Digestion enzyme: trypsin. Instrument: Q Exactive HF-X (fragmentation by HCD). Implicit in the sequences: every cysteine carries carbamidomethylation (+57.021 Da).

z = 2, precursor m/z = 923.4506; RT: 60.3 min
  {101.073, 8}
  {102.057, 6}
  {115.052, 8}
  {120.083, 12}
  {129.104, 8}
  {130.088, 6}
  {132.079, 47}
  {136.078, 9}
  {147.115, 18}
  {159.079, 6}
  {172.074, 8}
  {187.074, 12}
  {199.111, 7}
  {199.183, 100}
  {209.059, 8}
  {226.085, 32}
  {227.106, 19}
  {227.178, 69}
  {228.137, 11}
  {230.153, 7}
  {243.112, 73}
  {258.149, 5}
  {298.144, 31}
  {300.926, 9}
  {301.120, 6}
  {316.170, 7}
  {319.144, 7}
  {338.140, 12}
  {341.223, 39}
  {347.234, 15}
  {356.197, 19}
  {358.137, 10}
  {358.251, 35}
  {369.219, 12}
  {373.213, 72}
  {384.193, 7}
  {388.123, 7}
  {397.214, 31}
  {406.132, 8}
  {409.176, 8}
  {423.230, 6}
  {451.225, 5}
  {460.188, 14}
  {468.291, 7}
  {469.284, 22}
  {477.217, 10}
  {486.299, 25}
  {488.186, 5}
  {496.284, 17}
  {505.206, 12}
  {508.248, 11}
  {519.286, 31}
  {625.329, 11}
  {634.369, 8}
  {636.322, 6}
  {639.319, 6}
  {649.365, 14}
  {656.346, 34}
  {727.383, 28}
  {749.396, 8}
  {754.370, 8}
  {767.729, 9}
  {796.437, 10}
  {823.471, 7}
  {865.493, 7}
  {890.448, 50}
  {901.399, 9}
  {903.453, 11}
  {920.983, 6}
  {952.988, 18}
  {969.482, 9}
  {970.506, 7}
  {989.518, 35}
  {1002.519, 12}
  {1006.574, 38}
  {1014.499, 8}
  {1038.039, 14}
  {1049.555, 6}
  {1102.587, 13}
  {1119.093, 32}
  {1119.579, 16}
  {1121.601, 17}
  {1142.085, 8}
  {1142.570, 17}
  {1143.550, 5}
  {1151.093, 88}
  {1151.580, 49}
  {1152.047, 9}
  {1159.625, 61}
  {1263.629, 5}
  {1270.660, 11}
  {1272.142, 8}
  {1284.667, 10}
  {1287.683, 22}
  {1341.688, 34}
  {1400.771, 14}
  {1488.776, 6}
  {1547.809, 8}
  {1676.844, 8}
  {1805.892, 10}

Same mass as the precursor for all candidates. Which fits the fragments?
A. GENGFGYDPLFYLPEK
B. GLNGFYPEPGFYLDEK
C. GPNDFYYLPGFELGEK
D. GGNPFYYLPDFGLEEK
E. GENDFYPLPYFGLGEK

GENGFGYDPLFYLPEK, option A. b and y ions matched to peaks: 12 for A, 1 for B, 2 for C, 2 for D and 2 for E.

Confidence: almost certain
Annotated peaks: 102.06 -> E immonium, 120.08 -> F immonium, 129.10 -> y1-H2O, 130.09 -> y1-NH3, 136.08 -> Y immonium, 147.12 -> y1, 159.08 -> a2, 187.07 -> b2, 258.15 -> y2-H2O, 301.12 -> b3, 358.14 -> b4, 373.21 -> y3, 468.29 -> y4-H2O, 477.22 -> a5, 486.30 -> y4, 488.19 -> b5-NH3, 505.21 -> b5, 649.37 -> y5, 796.44 -> y6, 1006.57 -> y8, 1121.60 -> y9, 1284.67 -> y10, 1341.69 -> y11
Probable second peptide in the scan: IINQPEAVVEEM[Oxidation]LQGLVYAHGDSIK, 3+, precursor 923.82. Ions: 227.18 -> b2, 341.22 -> b3, 347.23 -> y3, 469.28 -> b4, 519.29 -> y5, 656.35 -> y6, 727.38 -> y7, 865.49 -> b8, 890.45 -> y8, 989.52 -> y9, 1159.63 -> y11, 1287.68 -> y12, 1400.77 -> y13, 1547.81 -> y14, 1676.84 -> y15, 1805.89 -> y16